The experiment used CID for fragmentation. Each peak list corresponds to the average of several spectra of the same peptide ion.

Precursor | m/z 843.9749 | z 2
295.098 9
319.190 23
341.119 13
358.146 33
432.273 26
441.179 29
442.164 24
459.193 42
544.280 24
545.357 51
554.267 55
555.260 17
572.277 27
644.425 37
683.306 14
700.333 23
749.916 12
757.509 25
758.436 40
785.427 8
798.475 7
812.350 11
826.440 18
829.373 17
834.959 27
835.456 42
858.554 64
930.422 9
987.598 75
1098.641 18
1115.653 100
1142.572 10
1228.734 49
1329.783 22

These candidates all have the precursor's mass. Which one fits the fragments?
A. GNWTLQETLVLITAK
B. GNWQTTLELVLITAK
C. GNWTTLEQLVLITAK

A fits best. b and y ions with a match: 18 for A, 10 for B and 12 for C.

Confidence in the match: 0.99
Fragment assignments: 319.190 [y3], 432.273 [y4], 545.357 [y5], 644.425 [y6], 757.509 [y7], 858.554 [y8], 987.598 [y9], 1115.653 [y10], 1228.734 [y11], 1329.783 [y12], 758.436 [y13++], 358.146 [b3], 459.193 [b4], 572.277 [b5], 700.333 [b6], 829.373 [b7], 930.422 [b8], 1142.572 [b10], 749.916 [y13-NH3++], 341.119 [b3-NH3], 441.179 [b4-H2O], 442.164 [b4-NH3], 554.267 [b5-H2O], 683.306 [b6-NH3], 812.350 [b7-NH3], 544.280 [a5], 834.959 [parent-H2O++], 835.456 [parent-NH3++]